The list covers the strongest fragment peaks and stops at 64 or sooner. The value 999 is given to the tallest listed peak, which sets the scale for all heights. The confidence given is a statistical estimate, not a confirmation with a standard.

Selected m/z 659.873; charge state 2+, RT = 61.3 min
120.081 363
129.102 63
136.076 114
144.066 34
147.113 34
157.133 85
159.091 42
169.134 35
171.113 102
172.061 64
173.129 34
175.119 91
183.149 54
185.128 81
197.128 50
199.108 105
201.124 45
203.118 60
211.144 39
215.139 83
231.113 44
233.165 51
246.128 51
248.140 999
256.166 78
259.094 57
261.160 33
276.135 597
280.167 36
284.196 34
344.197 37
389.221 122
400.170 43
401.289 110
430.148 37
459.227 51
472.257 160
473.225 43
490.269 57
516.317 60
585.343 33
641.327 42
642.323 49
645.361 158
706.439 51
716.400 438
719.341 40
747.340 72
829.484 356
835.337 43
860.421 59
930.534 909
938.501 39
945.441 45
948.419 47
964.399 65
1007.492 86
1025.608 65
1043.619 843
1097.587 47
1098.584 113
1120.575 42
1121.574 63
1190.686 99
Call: (cam)-AFLTLAEDILR
Confidence in the match: 0.80
Neutral mass: 1317.731 Da
Explained peaks:
175.119,y1
401.289,y3
516.317,y4
645.361,y5
716.400,y6
829.484,y7
930.534,y8
1043.619,y9
1190.686,y10
276.135,b2
389.221,b3
490.269,b4
1025.608,y9-18
472.257,b4-18
585.343,b5-18
248.140,a2
157.133,internal LA-28
185.128,internal LA
197.128,internal LT-18
215.139,internal LT
233.165,internal FL-28
261.160,internal FL
120.081,F immonium

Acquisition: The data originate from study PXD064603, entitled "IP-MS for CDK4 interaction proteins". Sampled organism(s): Homo sapiens. Conditions of this sample: strain: HEK-293T; material: cells; genotype: Flag-CDK4 overexpression; treatment: anti-Flag immunoprecipitation; time: 48 h after transfection; extract: Flag M2-agarose pull-down, SDS-PAGE. The protease used was trypsin. Precursors were fragmented using HCD; instrument: Orbitrap Fusion Lumos.